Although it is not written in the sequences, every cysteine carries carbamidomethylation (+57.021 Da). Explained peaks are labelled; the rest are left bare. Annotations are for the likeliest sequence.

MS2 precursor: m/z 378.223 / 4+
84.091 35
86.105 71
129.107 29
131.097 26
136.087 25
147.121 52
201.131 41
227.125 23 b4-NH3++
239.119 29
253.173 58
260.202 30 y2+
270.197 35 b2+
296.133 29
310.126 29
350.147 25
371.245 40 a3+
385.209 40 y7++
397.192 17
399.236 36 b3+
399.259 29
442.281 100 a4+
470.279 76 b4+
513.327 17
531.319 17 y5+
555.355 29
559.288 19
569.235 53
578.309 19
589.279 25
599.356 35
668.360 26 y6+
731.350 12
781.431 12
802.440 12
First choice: LREALSATHGDVIK [90%]
PTMs: none
Neutral mass: 1508.863 Da
Residues whose order the peaks leave open: L1-R2, L5-A7, G10-V12, I13-K14

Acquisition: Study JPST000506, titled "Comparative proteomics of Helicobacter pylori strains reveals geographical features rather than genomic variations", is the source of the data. Recorded for this sample: organism: Helicobacter pylori. Protein cleavage by trypsin.